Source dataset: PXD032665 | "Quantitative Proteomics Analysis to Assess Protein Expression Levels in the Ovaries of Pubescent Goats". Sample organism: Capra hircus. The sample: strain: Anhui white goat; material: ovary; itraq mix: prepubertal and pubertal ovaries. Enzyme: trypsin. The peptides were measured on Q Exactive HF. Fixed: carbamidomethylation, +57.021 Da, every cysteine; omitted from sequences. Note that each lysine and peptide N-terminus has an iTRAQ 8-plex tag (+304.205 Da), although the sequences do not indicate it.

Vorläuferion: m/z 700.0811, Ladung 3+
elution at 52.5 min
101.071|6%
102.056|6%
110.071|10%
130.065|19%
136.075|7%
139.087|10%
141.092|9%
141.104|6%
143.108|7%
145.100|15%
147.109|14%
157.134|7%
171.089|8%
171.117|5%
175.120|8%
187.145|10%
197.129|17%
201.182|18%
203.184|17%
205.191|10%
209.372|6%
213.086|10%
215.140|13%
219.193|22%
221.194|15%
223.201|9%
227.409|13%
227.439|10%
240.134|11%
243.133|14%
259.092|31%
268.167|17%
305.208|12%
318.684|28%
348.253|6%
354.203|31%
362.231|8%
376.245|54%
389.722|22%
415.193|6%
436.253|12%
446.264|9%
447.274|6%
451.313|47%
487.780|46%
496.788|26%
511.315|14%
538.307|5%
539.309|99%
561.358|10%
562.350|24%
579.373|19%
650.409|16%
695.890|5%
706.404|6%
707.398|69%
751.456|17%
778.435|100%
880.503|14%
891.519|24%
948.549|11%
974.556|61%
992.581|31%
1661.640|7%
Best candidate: AYPAAITILETAQK
Certainty: very high
PTMs: only the fixed ones | Formula: C82[13C]14H160N22[15N]2O27 | Monoisotopic mass: 2097.2295 Da | Precursor error: -3.8 ppm | Bonds covered: 10 of 13 | Protein: E3 ubiquitin-protein ligase UBR5 (UBR5, A0A452FGR8) | Location: 1128-1141 | Taxon: Capra hircus | Order taken from the database: P3-A4, T7-L9
Assignments:
| m/z | ion |
|---|---|
| 101.07 | immonium Q |
| 102.06 | immonium E |
| 136.08 | immonium Y |
| 197.13 | internal-IT-H2O |
| 215.14 | internal-IT |
| 240.13 | internal-PAA |
| 243.13 | internal-LE |
| 305.21 | intact tag |
| 348.25 | a1 |
| 376.25 | b1 |
| 451.31 | y1 |
| 511.32 | a2 |
| 539.31 | b2 |
| 561.36 | y2-H2O |
| 562.35 | y2-NH3 |
| 579.37 | y2 |
| 650.41 | y3 |
| 707.40 | b4 |
| 751.46 | y4 |
| 778.44 | b5 |
| 880.50 | y5 |
| 891.52 | b6 |
| 974.56 | b7-H2O |